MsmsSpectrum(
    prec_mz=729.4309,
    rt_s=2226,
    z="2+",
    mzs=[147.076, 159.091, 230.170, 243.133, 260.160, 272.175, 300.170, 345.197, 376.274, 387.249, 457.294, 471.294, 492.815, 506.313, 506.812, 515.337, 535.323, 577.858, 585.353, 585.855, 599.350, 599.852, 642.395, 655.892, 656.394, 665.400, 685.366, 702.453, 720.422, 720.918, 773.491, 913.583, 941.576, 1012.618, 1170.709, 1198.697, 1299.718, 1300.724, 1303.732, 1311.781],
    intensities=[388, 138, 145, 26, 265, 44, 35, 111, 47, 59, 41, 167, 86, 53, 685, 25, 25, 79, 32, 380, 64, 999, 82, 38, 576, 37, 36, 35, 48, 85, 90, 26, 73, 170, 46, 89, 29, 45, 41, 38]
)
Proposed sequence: (tmt)-DK(tmt)APAAWLQ
Probability: 99%
Precursor error: +2.0 ppm | Share of listed intensity explained: 79% | Backbone bonds with an ion: 7 of 8 | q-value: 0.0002 | Order taken from the database: P4-A5
Peak identities: 147.076: y(1) | 159.091: immonium W | 230.170: tag ion | 243.133: y(2)-NH3 | 260.160: y(2) | 272.175: int(WL-CO) | 300.170: int(WL) | 345.197: b(1) | 471.294: b(5)++ | 506.812: b(6)++ | 599.852: b(7)++ | 656.394: b(8)++ | 685.366: y(6) | 702.453: b(2) | 720.422: precursor-H2O++ | 720.918: precursor-NH3++ | 773.491: b(3) | 913.583: a(5) | 941.576: b(5) | 1012.618: b(6) | 1170.709: a(7) | 1198.697: b(7) | 1311.781: b(8)

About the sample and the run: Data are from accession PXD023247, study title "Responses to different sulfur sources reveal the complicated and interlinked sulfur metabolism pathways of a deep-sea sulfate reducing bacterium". The sample analysed here came from Oceanidesulfovibrio marinus. Sample details: run type: fraction series; strain: CS1; material: cells. The peptides result from digestion with trypsin. MS/MS on Q Exactive Plus, fragmentation by HCD.